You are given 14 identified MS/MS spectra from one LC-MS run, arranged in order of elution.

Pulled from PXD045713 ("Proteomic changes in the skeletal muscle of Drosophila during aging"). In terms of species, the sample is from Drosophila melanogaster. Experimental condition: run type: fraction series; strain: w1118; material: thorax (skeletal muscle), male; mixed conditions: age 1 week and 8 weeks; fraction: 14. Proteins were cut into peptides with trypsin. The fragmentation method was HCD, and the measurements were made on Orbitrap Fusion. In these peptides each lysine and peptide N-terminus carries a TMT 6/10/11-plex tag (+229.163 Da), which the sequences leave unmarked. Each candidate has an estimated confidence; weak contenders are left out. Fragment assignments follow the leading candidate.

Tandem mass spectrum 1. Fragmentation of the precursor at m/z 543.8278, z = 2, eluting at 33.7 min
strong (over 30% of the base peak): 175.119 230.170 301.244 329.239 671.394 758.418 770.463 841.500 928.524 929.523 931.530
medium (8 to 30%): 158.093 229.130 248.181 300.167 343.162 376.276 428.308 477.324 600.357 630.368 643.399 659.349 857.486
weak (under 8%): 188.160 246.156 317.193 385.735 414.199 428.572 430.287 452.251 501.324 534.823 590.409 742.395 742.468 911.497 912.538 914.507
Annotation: y1 +R 175.12 | y2 +A 246.16 | y3 +A 317.19 | y7 659.35 | y8 +V 758.42 | b1 +V 329.24 | b2 +V 428.31 | b4 +DG 600.36 | b5 +A 671.39 | b6 +V 770.46 | b7 +A 841.50 | b8 +A 912.54 | y1-NH3 158.09 | y2-NH3 229.13 | y3-NH3 300.17 | a1 301.24 | a5 643.40 | a6 742.47 | p-H2O++ 534.82 | int VDGA 343.16 | intact tag 230.17
Shortlist:
* VVDGAVAAR | confident
Monoisotopic mass: 1085.6396 Da
Residues the ladder does not order: D3-G4

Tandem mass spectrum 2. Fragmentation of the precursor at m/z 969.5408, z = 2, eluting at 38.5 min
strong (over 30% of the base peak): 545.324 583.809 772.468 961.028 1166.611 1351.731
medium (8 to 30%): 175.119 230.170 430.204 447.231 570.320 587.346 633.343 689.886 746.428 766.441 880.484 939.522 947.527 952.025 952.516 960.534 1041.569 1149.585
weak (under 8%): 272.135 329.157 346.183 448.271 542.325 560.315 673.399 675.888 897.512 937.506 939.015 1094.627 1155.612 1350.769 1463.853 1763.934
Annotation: y1 +R 175.12 | y3 +GN 346.18 | y4 +T 447.23 | y5 +I 560.32 | y6 +I 673.40 | y7 +V 772.47 | y10 +GPD 1041.57 | y11 +N 1155.61 | y13 +PV 1351.73 | b4 587.35 | b7 +PVN 897.51 | b10 +GPD 1166.61 | b10++ 583.81 | b11++ +V 633.34 | b12++ +I 689.89 | b13++ +I 746.43 | y2-NH3 272.14 | y3-NH3 329.16 | y4-NH3 430.20 | b4-NH3 570.32 | b6-NH3 766.44 | b7-NH3 880.48 | b8-NH3 937.51 | b10-NH3 1149.59 | p-H2O++ 960.53 | p-NH3++ 961.03 | intact tag 230.17
Shortlist:
* GSGRPVNGPDVIITGNR | confident
Monoisotopic mass: 1937.0646 Da
Residues the ladder does not order: G1-R4, P5-V6, G8-D10, G15-N16

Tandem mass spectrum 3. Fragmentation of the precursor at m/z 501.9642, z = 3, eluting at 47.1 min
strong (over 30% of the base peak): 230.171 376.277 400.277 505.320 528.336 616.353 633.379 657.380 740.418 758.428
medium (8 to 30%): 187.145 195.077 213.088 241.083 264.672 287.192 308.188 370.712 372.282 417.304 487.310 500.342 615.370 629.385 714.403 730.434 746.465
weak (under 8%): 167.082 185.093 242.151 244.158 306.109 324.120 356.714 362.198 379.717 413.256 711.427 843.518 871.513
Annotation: y1 +K 376.28 | y2 +E 505.32 | y3 +Q 633.38 | y4 +L 746.47 | b1 +G 287.19 | b2 +L 400.28 | b3 +Q 528.34 | b4 +E 657.38 | b5 +T 758.43 | b6 +L 871.51 | y2-H2O 487.31 | y2-H2O++ 244.16 | y3-H2O 615.37 | y3-NH3 616.35 | y3-H2O++ 308.19 | b5-H2O 740.42 | a2 372.28 | a3 500.34 | a4 629.39 | a5 730.43 | a6 843.52 | int LQ 242.15 | intact tag 230.17
Shortlist:
* GLQETLQEK | confident
Monoisotopic mass: 1502.8710 Da
Residues the ladder does not order: none

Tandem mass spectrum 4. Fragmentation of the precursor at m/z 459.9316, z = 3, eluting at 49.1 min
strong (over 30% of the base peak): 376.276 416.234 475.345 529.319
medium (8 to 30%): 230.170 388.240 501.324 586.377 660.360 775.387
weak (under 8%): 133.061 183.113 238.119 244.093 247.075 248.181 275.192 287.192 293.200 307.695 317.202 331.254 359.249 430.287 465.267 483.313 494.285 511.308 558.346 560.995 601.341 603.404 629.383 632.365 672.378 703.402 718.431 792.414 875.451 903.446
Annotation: y1 +K 376.28 | y2 +V 475.35 | y3 +Q 603.40 | y4 +D 718.43 | b1 +G 287.19 | b2 +E 416.23 | b3 +L 529.32 | b4 +M 660.36 | b5 +D 775.39 | b6 +Q 903.45 | y1-NH3 359.25 | y3-NH3 586.38 | b3-H2O 511.31 | a2 388.24 | a3 501.32 | a4 632.37 | a6 875.45 | int DQ 244.09 | int MD 247.08 | intact tag 230.17
Shortlist:
* GELMDQVK | confident
Monoisotopic mass: 1376.7739 Da
Residues the ladder does not order: none

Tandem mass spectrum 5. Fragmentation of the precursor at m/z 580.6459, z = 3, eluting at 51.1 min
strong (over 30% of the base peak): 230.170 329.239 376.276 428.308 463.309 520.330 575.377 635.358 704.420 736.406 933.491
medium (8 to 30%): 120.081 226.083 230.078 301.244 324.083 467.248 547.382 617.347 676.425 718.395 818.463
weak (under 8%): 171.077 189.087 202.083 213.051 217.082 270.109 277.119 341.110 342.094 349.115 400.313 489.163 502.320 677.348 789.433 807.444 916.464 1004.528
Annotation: y1 +K 376.28 | y2 +S 463.31 | y3 +G 520.33 | y4 +D 635.36 | y5 +T 736.41 | y6 +A 807.44 | b1 +V 329.24 | b2 +V 428.31 | b3 +F 575.38 | b4 +E 704.42 | b5 +N 818.46 | b6 +D 933.49 | b7 +A 1004.53 | y3-H2O 502.32 | y4-H2O 617.35 | y5-H2O 718.40 | y6-H2O 789.43 | b6-NH3 916.46 | a1 301.24 | a2 400.31 | a3 547.38 | a4 676.43 | int TD-CO 189.09 | int ND-CO 202.08 | int TD 217.08 | int ND 230.08 | int FE 277.12 | imm F 120.08 | intact tag 230.17
Shortlist:
* VVFENDATDGSK | confident
Monoisotopic mass: 1738.9143 Da
Residues the ladder does not order: none

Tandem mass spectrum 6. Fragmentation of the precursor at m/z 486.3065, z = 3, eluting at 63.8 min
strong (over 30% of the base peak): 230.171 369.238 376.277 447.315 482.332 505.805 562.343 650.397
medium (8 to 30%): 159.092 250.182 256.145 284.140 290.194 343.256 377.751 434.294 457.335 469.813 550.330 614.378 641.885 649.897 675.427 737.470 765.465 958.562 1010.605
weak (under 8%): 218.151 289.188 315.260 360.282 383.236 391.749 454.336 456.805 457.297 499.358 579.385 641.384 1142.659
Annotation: y1 +K 376.28 | y2 +A 447.32 | y3 +D 562.34 | y4 +I 675.43 | y6 +PW 958.56 | b1 +L 343.26 | b2 +R 499.36 | b2++ 250.18 | b4++ +PW 391.75 | b6 +ID 1010.61 | b6++ 505.81 | b2-NH3 482.33 | b3-NH3 579.39 | b3-NH3++ 290.19 | b4-NH3 765.47 | b4-NH3++ 383.24 | a1 315.26 | int PW-CO 256.15 | int PW 284.14 | imm W 159.09 | intact tag 230.17
Shortlist:
* LRPWIDAK | confident
Monoisotopic mass: 1455.8968 Da
Residues the ladder does not order: P3-W4

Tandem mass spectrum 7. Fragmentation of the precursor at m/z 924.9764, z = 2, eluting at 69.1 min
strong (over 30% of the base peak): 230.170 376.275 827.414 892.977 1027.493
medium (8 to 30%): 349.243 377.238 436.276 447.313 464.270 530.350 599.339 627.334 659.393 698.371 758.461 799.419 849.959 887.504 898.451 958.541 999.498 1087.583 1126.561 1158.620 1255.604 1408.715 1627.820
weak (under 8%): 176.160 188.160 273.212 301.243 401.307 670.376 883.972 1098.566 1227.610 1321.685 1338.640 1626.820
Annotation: y1 +K 376.28 | y2 +A 447.31 | b1 +F 377.24 | b2 +S 464.27 | b3 +Y 627.33 | b4 +A 698.37 | b5 +E 827.41 | b6 +A 898.45 | b7 +E 1027.49 | b8 +V 1126.56 | b9 +E 1255.60 | y3-CH4SO 530.35 | y4-CH4SO 659.39 | y5-CH4SO 758.46 | y6-CH4SO 887.50 | y7-CH4SO 958.54 | y8-CH4SO 1087.58 | y9-CH4SO 1158.62 | y10-CH4SO 1321.69 | y11-CH4SO 1408.72 | b10-CH4SO 1338.64 | a1 349.24 | a2 436.28 | a3 599.34 | a4 670.38 | a5 799.42 | a7 999.50 | a8 1098.57 | a9 1227.61 | p-CH4SO++ 892.98 | intact tag 230.17
Shortlist:
* FSYAEAEVEM[Oxidation]AK | confident
Monoisotopic mass: 1847.9381 Da
Residues the ladder does not order: none

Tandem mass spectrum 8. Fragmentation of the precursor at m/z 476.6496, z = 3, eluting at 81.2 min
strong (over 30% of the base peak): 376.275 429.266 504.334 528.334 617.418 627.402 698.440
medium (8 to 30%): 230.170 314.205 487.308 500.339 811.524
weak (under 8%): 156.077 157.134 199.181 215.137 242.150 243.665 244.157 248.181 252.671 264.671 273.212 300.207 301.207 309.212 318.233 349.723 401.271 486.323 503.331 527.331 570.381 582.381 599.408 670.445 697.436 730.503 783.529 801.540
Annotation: y1 +K 376.28 | y2 +Q 504.33 | y2++ 252.67 | y3 +I 617.42 | y3++ 309.21 | y4 +L 730.50 | y5 +A 801.54 | y5++ 401.27 | y7++ +VV 500.34 | b1 +A 301.21 | b2 +Q 429.27 | b3 +V 528.33 | b4 +V 627.40 | b5 +A 698.44 | b6 +L 811.52 | y2-H2O 486.32 | y2-NH3 487.31 | y2-NH3++ 244.16 | y3-H2O 599.41 | a1 273.21 | a5 670.45 | a6 783.53 | int IQ 242.15 | intact tag 230.17
Shortlist:
* AQVVALIQK | confident
Monoisotopic mass: 1426.9277 Da
Residues the ladder does not order: none

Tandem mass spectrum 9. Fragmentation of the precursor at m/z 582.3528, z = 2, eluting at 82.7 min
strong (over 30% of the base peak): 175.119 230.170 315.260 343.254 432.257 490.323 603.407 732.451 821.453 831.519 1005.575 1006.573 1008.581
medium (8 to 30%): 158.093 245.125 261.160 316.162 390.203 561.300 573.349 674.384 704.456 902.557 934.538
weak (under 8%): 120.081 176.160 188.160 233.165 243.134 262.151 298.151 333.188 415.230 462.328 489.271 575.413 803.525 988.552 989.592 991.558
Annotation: y1 +R 175.12 | y2 +S 262.15 | y3 +A 333.19 | y4 +V 432.26 | y5 +E 561.30 | y6 +L 674.38 | y7 +F 821.45 | b1 +I 343.25 | b2 +F 490.32 | b3 +L 603.41 | b4 +E 732.45 | b5 +V 831.52 | b6 +A 902.56 | b7 +S 989.59 | y1-NH3 158.09 | y2-NH3 245.13 | y3-NH3 316.16 | y4-NH3 415.23 | a1 315.26 | a2 462.33 | a3 575.41 | a4 704.46 | a5 803.53 | p-H2O++ 573.35 | int FL-CO 233.17 | int LE 243.13 | int FL 261.16 | int FLE 390.20 | int FLEV 489.27 | imm F 120.08 | intact tag 230.17
Shortlist:
* IFLEVASR | confident
Monoisotopic mass: 1162.6913 Da
Residues the ladder does not order: none

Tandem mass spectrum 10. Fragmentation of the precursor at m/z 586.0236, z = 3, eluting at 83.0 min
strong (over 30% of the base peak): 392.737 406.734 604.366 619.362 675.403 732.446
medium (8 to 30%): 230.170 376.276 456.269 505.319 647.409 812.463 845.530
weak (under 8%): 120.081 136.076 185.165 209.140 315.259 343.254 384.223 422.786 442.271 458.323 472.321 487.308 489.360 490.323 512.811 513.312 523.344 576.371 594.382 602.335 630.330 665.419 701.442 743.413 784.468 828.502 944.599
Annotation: y1 +K 376.28 | y2 +E 505.32 | y3 +N 619.36 | y4 +L 732.45 | y5 +L 845.53 | y6 +V 944.60 | b1 +I 343.25 | b2 +F 490.32 | b3 +N 604.37 | b4 +A 675.40 | b5 +H 812.46 | b5++ 406.73 | b6++ +V 456.27 | b7++ +L 512.81 | y2-H2O 487.31 | y3-NH3 602.34 | y5-NH3 828.50 | a1 315.26 | a3 576.37 | a4 647.41 | a5 784.47 | imm F 120.08 | intact tag 230.17
Shortlist:
* IFNAHVLLNEK | confident
Monoisotopic mass: 1755.0449 Da
Residues the ladder does not order: none

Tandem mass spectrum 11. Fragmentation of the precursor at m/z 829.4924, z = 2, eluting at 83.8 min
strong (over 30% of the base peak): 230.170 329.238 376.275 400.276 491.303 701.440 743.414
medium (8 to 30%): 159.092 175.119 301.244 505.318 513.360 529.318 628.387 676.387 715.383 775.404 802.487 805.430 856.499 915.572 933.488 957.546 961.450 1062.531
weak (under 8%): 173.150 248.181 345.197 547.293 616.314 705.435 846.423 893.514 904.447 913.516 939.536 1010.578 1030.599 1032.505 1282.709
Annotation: y1 +K 376.28 | y2 +D 491.30 | y4 +PI 701.44 | y5 +T 802.49 | y6 +I 915.57 | y7 +D 1030.60 | b1 +V 329.24 | b2 +A 400.28 | b3 +I 513.36 | b4 +D 628.39 | b5 +D 743.41 | b6 +I 856.50 | b7 +T 957.55 | b10 +PID 1282.71 | b7-H2O 939.54 | a1 301.24 | intact tag 230.17
Shortlist:
* VAIDDITPIDK | confident
Monoisotopic mass: 1656.9704 Da
Residues the ladder does not order: P8-I9

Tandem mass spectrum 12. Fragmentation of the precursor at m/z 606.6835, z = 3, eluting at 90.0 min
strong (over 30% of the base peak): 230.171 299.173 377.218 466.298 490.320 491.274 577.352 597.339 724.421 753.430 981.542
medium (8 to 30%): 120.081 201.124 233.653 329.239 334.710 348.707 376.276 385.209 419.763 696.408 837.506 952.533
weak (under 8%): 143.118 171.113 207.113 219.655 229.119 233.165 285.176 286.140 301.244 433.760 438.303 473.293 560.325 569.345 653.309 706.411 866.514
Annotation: y1 +K 376.28 | y2 +N 490.32 | y3 +S 577.35 | y4 +F 724.42 | y5 +I 837.51 | y6 +D 952.53 | b1 +V 329.24 | b2 +H 466.30 | b2++ 233.65 | b3 +M 597.34 | b3++ 299.17 | b4 +V 696.41 | b4++ 348.71 | b5 +G 753.43 | b5++ 377.22 | b6 +I 866.51 | b6++ 433.76 | b7 +D 981.54 | b7++ 491.27 | y2-NH3 473.29 | y3-NH3 560.33 | y4-H2O 706.41 | a1 301.24 | a2 438.30 | a3 569.35 | int GI-CO 143.12 | int GI 171.11 | int ID-CO 201.12 | int ID 229.12 | int GID 286.14 | int VGID 385.21 | imm F 120.08 | intact tag 230.17
Shortlist:
* VHMVGIDIFSNK | confident
Monoisotopic mass: 1817.0275 Da
Residues the ladder does not order: none

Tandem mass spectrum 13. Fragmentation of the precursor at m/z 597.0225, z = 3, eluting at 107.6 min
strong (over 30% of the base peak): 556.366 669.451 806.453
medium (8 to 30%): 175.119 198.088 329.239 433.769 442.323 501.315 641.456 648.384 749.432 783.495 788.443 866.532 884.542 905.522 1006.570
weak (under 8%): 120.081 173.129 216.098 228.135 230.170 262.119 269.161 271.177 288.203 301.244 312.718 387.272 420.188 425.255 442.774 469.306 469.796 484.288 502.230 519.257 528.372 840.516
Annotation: y1 +R 175.12 | y2 +I 288.20 | y3 +V 387.27 | y4 +N 501.32 | y5 +F 648.38 | y6 +T 749.43 | y7 +G 806.45 | y8 +V 905.52 | y9 +T 1006.57 | b1 +V 329.24 | b2 +I 442.32 | b3 +N 556.37 | b4 +I 669.45 | b5 +N 783.50 | b6 +T 884.54 | y2-NH3 271.18 | y4-NH3 484.29 | y7-H2O 788.44 | b6-H2O 866.53 | a1 301.24 | a3 528.37 | a4 641.46 | int NT-H2O 198.09 | int NT 216.10 | int IN 228.14 | int FN 262.12 | int GTFN 420.19 | imm F 120.08 | intact tag 230.17
Shortlist:
* VININTVGTFNVIR | confident
Monoisotopic mass: 1788.0461 Da
Residues the ladder does not order: none

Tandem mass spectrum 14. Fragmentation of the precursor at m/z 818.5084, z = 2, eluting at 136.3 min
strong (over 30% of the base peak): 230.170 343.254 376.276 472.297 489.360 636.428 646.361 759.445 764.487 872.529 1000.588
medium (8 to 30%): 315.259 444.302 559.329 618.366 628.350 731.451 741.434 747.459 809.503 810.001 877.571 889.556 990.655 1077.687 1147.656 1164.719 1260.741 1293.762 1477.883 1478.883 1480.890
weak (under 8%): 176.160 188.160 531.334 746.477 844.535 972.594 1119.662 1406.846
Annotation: y1 +K 376.28 | y2 +L 489.36 | y3 +F 636.43 | y4 +Q 764.49 | y5 +L 877.57 | y6 +L 990.66 | y7 +S 1077.69 | y8 +S 1164.72 | y9 +E 1293.76 | b1 +I 343.25 | b2 +E 472.30 | b3 +S 559.33 | b4 +S 646.36 | b5 +L 759.45 | b6 +L 872.53 | b7 +Q 1000.59 | b8 +F 1147.66 | b9 +L 1260.74 | y4-H2O 746.48 | y4-NH3 747.46 | b4-H2O 628.35 | b5-H2O 741.43 | a1 315.26 | a2 444.30 | a3 531.33 | a4 618.37 | a5 731.45 | a6 844.54 | a7 972.59 | a8 1119.66 | p-H2O++ 809.50 | p-NH3++ 810.00 | intact tag 230.17
Shortlist:
* IESSLLQFLK | confident
Monoisotopic mass: 1635.0013 Da
Residues the ladder does not order: none